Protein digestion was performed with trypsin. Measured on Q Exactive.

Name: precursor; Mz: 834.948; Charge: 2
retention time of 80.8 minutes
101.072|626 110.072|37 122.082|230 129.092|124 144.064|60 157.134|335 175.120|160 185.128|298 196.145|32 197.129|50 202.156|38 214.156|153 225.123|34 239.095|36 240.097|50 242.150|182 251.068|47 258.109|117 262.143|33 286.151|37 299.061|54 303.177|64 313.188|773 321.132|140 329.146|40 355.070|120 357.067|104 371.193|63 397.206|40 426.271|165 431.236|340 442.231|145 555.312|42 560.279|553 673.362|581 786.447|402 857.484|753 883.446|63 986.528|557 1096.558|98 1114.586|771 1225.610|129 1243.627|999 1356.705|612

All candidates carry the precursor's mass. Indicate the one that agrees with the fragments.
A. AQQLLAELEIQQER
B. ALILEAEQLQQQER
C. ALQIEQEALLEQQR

The answer is C, ALQIEQEALLEQQR.

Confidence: 0.99
Fragment matches: immonium Q 101.072, a2 157.134, y1 175.120, b2 185.128, int. LQ-CO 214.156, int. EQ-H2O 240.097, int. LQ 242.150, int. EQ 258.109, y2-NH3 286.151, y2 303.177, b3 313.188, int. QEA 329.146, int. QIE 371.193, b4 426.271, y3 431.236, int. QEAL 442.231, b5 555.312, y4 560.279, y5 673.362, y6 786.447, y7 857.484, b8 883.446, y8 986.528, y9 1114.586, y10-H2O 1225.610, y10 1243.627, y11 1356.705